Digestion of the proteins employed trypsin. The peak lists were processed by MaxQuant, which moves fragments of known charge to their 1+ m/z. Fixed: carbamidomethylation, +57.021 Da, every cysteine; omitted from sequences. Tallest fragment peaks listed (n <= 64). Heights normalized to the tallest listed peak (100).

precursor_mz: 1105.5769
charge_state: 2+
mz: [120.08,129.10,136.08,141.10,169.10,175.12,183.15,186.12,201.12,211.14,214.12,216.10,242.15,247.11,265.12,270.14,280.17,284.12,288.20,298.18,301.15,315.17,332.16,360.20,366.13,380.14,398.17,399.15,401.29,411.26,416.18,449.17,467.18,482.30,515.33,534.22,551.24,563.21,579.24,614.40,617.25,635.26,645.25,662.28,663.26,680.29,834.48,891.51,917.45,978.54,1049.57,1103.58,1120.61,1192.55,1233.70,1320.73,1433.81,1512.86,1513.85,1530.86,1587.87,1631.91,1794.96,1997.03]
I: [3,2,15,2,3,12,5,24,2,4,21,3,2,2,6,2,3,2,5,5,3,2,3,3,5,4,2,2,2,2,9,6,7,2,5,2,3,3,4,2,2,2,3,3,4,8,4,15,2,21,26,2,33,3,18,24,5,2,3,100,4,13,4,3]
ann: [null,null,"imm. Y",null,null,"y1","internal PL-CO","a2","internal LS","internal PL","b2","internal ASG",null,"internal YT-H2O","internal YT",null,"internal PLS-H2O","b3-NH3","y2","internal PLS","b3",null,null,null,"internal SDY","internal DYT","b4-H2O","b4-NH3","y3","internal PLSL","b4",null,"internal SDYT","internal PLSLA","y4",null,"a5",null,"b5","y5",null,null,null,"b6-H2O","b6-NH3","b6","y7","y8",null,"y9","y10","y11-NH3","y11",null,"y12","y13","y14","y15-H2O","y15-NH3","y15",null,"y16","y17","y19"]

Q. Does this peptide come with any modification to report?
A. No.

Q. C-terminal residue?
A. Arginine (R).

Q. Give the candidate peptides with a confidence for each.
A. NVSDYTPLSLAASGGYVNIIR
Confidence: 0.99

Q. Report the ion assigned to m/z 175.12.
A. The peak at m/z 175.12 comes from y1, that is, the last residue (R), charge 1+.

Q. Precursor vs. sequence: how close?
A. Since the calculated m/z is 1105.5762, the error works out to +0.6 ppm.